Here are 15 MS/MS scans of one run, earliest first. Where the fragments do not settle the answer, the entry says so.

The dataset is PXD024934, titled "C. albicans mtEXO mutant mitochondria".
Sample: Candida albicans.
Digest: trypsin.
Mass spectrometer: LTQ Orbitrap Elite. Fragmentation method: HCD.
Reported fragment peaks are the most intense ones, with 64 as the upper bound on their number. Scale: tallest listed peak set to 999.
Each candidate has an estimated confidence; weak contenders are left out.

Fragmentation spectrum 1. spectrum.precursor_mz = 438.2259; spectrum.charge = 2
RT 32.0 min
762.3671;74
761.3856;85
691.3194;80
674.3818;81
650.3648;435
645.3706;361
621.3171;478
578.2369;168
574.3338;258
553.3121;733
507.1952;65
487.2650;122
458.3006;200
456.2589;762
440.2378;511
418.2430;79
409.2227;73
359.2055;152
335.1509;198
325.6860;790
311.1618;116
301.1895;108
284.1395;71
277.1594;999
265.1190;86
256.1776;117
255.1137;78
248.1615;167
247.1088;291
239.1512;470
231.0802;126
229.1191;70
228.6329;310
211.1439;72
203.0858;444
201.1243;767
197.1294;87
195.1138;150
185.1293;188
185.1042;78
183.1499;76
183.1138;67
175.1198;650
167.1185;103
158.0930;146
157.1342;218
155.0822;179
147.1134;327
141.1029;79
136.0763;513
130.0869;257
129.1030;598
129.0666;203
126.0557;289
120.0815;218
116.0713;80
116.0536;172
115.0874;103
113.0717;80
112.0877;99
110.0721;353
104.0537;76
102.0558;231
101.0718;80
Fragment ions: none made
Possible identities: none found

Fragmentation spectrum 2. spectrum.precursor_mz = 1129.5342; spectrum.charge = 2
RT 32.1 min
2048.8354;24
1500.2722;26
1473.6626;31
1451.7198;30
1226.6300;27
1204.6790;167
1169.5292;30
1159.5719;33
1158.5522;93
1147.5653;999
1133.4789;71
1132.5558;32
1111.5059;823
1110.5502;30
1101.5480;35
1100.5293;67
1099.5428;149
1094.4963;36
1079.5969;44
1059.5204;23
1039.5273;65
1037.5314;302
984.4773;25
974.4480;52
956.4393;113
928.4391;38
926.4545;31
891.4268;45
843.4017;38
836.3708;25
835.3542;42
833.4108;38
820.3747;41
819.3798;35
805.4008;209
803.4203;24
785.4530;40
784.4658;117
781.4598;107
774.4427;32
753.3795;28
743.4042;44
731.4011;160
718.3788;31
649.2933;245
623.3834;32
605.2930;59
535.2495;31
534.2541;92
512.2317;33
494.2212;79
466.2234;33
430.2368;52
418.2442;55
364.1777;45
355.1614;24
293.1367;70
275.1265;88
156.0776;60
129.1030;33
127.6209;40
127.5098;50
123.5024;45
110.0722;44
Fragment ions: none made
Possible identities: no peptide assigned

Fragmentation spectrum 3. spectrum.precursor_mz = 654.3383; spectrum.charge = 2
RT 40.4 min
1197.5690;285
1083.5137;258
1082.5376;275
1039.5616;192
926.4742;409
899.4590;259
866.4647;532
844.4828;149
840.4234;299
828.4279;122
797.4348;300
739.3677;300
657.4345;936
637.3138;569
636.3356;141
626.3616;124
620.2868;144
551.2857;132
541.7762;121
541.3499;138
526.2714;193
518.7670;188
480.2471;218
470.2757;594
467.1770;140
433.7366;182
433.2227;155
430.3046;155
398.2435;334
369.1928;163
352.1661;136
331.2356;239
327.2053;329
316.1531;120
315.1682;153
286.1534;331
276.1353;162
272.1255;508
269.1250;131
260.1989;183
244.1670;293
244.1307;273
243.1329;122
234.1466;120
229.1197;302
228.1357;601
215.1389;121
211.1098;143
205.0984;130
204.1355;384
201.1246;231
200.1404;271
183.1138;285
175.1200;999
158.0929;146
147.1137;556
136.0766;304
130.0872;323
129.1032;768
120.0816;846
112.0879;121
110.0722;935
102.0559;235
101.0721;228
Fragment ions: none made
Possible identities: unassigned

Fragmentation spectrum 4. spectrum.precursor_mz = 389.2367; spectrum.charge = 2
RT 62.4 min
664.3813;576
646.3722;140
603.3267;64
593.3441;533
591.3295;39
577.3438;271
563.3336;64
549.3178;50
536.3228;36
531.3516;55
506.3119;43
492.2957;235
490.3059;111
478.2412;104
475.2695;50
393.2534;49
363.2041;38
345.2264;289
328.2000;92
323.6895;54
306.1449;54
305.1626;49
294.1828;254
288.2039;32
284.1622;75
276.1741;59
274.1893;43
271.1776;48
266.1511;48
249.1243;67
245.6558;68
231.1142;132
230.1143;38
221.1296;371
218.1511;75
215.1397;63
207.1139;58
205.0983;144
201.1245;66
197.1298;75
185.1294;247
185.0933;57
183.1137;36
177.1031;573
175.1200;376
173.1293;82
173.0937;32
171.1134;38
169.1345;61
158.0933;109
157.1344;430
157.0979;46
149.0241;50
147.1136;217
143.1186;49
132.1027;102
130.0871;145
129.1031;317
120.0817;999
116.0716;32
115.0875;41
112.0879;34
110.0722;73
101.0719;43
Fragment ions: 175.1200 [y1], 288.2039 [y2], 345.2264 [y3], 492.2957 [y4], 593.3441 [y5], 664.3813 [y6], 185.1294 [b2], 158.0933 [y1-NH3], 271.1776 [y2-NH3], 328.2000 [y3-NH3], 475.2695 [y4-NH3], 646.3722 [y6-H2O], 323.6895 [y6-H2O²⁺], 157.1344 [a2], 143.1186 [internal GL-CO], 171.1134 [internal GL], 173.0937 [internal AT], 177.1031 [internal FG-CO], 205.0983 [internal FG], 221.1296 [internal TF-CO], 231.1142 [internal TF-H2O], 249.1243 [internal TF], 306.1449 [internal TFG], 112.0879 [imm R-NH3], 120.0817 [imm F]
Possible identities: {"LATFGLR": "98%"}
Calculated monoisotopic mass: 776.4545 Da
Bonds covered: 6 of 6
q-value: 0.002
From protein: ferric-chelate reductase (NADPH) (FRE10, Q59PA1)
Protein positions: 421-427
Species: Candida albicans

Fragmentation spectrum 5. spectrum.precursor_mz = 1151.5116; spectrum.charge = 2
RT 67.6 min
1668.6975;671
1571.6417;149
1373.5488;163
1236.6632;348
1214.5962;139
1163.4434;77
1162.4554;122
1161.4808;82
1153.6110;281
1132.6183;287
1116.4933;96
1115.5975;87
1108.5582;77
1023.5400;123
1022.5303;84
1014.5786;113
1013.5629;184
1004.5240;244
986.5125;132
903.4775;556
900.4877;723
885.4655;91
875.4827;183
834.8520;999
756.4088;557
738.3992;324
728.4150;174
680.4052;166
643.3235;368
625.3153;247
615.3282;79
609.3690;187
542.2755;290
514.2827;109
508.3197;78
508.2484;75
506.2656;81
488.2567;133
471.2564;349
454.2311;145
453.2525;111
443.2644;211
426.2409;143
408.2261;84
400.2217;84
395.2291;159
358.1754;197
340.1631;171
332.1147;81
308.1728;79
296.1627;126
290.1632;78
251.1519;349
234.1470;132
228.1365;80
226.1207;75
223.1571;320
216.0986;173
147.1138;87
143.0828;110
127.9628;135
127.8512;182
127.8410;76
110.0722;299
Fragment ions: none made
Possible identities: no confident match

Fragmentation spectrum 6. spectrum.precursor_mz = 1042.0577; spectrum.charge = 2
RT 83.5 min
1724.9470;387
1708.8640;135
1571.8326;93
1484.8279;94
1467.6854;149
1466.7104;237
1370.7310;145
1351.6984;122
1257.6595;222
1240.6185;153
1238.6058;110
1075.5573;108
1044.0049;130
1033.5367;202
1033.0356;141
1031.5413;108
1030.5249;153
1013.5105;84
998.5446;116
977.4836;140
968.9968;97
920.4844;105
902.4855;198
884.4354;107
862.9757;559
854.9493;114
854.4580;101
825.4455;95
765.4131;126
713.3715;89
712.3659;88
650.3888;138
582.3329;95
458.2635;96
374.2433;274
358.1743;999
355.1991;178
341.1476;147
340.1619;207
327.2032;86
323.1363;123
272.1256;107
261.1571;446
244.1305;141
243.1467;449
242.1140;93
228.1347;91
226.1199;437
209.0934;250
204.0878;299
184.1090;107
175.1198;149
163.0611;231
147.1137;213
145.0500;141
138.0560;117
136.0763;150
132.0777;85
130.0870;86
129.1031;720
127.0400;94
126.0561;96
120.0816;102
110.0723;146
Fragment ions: none made
Possible identities: unidentified

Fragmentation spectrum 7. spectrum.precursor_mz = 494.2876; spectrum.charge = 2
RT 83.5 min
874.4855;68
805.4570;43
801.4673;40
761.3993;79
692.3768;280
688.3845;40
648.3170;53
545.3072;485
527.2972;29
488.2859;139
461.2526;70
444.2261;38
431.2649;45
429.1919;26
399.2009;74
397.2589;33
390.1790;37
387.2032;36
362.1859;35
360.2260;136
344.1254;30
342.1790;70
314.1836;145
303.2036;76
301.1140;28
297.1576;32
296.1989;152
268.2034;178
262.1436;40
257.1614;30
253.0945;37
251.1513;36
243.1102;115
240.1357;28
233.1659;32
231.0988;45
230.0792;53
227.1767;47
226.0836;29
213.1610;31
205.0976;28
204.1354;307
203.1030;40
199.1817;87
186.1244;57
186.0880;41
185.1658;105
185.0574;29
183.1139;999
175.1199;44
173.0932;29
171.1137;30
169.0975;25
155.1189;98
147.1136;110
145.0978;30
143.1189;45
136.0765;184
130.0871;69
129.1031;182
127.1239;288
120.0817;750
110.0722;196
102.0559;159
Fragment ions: 175.1199 [y1], 488.2859 [y4], 648.3170 [y5], 761.3993 [y6], 874.4855 [y7], 227.1767 [b2], 199.1817 [a2], 102.0559 [imm E]
Possible identities: {"LLLC(+57.02)ALER": "80%"}

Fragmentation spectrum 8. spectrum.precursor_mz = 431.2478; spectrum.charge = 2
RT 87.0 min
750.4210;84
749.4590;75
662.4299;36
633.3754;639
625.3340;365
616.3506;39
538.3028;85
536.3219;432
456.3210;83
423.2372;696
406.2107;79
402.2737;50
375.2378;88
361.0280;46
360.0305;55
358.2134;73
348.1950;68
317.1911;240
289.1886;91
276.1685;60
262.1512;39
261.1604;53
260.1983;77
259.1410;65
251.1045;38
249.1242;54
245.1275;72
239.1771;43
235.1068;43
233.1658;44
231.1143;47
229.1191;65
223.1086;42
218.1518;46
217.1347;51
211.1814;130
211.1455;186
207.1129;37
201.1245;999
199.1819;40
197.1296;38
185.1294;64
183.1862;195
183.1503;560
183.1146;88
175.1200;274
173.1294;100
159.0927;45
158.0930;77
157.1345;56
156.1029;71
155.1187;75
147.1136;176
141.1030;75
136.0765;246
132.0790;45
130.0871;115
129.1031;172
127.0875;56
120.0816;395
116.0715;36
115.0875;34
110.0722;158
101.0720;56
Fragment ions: 175.1200 [y1], 276.1685 [y2], 423.2372 [y3], 536.3219 [y4], 633.3754 [y5], 317.1911 [y5²⁺], 229.1191 [b2], 158.0930 [y1-NH3], 259.1410 [y2-NH3], 406.2107 [y3-NH3], 616.3506 [y5-NH3], 201.1245 [a2], 183.1503 [internal LP-CO], 211.1455 [internal LP], 231.1143 [internal FT-H2O], 233.1658 [internal IF-CO], 249.1242 [internal FT], 261.1604 [internal IF], 358.2134 [internal PIF], 120.0816 [imm F]
Possible identities: {"DLPIFTR": "90%"}
Calculated monoisotopic mass: 860.4756 Da
Bonds covered: 5 of 6
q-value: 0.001
From protein: Cytochrome b5 heme-binding domain-containing protein (ECS2, A0A1D8PHE5)
Protein positions: 23-29
Species: Candida albicans

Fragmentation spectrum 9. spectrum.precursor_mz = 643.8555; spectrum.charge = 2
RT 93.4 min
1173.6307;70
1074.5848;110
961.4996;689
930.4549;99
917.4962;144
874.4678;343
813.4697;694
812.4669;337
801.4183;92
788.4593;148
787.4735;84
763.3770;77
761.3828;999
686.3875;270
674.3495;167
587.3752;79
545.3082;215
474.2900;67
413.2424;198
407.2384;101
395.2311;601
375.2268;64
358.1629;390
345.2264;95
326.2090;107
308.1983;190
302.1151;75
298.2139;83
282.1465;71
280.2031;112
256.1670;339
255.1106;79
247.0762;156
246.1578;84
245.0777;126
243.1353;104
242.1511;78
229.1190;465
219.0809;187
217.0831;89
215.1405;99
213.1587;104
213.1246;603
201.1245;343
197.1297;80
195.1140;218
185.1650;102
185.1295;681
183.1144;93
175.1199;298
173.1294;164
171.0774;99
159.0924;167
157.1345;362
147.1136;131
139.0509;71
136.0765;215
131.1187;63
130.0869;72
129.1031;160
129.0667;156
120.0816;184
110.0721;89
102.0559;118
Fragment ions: none made
Possible identities: none found

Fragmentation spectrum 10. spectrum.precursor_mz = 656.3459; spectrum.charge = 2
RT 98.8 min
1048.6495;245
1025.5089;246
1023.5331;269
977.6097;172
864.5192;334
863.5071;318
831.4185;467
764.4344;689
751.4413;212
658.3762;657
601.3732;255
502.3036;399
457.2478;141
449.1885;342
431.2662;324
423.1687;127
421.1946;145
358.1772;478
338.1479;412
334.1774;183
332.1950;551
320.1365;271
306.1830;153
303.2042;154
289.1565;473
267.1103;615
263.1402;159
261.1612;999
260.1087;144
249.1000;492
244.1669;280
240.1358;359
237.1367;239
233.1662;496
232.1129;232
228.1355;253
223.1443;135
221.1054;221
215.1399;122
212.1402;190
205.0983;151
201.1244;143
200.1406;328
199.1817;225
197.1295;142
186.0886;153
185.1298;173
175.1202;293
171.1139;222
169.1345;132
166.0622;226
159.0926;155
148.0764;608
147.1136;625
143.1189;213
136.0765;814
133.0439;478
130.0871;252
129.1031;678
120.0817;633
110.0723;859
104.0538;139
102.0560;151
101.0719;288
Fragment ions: none made
Possible identities: unknown

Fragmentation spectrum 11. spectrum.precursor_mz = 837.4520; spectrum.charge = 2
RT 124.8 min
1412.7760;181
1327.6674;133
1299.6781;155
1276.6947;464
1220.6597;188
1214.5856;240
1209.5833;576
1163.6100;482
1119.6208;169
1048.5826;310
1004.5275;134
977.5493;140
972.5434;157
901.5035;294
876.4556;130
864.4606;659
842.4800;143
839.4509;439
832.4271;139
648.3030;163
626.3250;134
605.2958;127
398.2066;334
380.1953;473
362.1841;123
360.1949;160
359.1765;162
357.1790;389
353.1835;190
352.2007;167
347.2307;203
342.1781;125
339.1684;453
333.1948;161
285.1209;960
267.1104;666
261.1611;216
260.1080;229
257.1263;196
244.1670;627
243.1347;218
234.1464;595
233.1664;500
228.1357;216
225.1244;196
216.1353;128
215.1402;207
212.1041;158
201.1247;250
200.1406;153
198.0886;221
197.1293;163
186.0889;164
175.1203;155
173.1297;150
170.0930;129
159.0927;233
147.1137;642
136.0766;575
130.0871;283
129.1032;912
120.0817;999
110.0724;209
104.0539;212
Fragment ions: none made
Possible identities: no confident match

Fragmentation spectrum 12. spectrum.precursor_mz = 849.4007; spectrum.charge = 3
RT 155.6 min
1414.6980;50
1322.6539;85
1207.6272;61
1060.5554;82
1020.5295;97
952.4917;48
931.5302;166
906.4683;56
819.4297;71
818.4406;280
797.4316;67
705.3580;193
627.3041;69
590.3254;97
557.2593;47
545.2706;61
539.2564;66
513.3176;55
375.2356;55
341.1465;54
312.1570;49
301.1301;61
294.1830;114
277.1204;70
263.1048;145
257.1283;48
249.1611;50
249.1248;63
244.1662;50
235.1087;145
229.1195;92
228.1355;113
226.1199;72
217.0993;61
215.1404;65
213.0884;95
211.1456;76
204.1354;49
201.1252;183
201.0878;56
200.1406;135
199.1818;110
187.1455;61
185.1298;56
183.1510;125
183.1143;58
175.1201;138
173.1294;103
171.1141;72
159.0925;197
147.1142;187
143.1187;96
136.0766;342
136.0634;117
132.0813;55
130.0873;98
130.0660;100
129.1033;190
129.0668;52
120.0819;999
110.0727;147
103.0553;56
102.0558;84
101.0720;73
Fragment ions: 147.1142 [y1], 294.1830 [y2], 1020.5295 [y8], 263.1048 [b2], 129.1033 [y1-H2O], 130.0873 [y1-NH3], 235.1087 [a2], 110.0727 [imm H], 120.0819 [imm F], 136.0766 [imm Y], 159.0925 [imm W]
Possible identities: {"FDFDVSHYANDTLNNVNWVFK via the M+1 peak": "40%", "FDFDVSHYANDTLDNVNWVFK": "40%"}
More than one peptide fits the precursor and some of the fragments.

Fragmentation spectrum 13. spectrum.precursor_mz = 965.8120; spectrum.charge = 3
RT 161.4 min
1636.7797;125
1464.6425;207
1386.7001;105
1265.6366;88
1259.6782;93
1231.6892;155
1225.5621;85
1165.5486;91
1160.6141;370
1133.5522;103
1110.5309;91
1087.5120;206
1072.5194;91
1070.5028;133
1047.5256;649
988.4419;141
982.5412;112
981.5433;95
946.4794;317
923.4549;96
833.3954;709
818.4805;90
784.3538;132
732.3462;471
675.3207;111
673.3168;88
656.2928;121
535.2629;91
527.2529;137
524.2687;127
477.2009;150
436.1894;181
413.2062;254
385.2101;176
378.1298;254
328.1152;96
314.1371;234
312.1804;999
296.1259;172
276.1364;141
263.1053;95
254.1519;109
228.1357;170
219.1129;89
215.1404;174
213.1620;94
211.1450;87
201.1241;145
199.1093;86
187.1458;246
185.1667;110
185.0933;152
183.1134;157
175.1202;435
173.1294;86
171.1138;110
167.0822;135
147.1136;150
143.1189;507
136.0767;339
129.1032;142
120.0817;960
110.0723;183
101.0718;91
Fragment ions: none made
Possible identities: no reliable match
Seems to contain ions of: AVPSEVNEQGFVFDDVITITGTFDHR (3+), giving 171.1138 [b2], 175.1202 [y1], 312.1804 [y2], 675.3207 [y5], 732.3462 [y6], 833.3954 [y7], 946.4794 [y8], 1047.5256 [y9], 1259.6782 [y11]

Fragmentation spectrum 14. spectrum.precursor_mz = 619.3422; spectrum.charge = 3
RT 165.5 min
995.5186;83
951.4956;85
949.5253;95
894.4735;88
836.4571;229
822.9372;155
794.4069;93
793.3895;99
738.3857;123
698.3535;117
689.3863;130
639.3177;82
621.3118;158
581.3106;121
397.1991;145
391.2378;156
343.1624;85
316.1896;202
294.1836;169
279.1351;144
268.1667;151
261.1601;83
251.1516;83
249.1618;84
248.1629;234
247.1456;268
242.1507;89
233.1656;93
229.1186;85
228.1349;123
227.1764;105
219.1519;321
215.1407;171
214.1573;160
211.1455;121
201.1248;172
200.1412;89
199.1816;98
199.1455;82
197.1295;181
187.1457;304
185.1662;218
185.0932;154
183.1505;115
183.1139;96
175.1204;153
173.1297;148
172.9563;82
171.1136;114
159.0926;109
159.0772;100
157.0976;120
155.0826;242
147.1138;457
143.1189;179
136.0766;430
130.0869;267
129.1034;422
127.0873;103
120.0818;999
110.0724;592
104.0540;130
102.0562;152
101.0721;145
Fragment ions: none made
Possible identities: unidentified

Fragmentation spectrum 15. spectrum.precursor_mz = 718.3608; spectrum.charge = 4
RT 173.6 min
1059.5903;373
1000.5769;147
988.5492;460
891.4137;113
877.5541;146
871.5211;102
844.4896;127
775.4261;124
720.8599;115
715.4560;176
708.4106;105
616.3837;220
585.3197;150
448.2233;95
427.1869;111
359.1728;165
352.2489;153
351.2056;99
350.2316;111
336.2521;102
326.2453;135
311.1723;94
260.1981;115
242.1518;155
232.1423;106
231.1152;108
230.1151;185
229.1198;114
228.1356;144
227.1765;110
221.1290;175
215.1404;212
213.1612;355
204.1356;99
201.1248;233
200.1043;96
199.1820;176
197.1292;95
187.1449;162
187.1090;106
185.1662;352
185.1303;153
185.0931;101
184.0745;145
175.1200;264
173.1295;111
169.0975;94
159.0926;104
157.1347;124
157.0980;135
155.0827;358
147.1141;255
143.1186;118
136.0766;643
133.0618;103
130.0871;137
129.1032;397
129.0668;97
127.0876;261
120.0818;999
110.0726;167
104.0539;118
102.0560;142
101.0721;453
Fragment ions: none made
Possible identities: not identified